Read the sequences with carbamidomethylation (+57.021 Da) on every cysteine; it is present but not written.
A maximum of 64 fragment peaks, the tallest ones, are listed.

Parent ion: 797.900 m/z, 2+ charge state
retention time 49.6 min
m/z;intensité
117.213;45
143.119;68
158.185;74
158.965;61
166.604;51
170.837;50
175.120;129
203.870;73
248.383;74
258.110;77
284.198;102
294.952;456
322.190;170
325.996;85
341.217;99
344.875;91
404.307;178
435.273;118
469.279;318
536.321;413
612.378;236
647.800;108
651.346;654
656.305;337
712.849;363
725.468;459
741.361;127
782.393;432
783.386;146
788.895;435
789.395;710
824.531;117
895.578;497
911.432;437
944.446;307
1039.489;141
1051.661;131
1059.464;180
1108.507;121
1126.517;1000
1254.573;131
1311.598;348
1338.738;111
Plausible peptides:
  LGIGQSQEMN[Deamidated]TLFR [99%]
Elemental formula: C68H111N19O23S | Order taken from the database: none
Assignments: 175.120 (y1+) | 322.190 (y2+) | 435.273 (y3+) | 536.321 (y4+) | 651.346 (y5+) | 782.393 (y6+) | 911.432 (y7+) | 1039.489 (y8+) | 1126.517 (y9+) | 1254.573 (y10+) | 1311.598 (y11+) | 656.305 (y11++) | 712.849 (y12++) | 741.361 (y13++) | 284.198 (b3+) | 341.217 (b4+) | 469.279 (b5+) | 944.446 (b9+) | 1059.464 (b10+) | 1108.507 (y9-H2O+) | 647.800 (y11-NH3++) | 143.119 (a2+) | 788.895 (parent-H2O++) | 789.395 (parent-NH3++) | 258.110 (int. QE)

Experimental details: The sample was sourced from Homo sapiens. Proteolysis was carried out with trypsin. Fragmentation was done with HCD.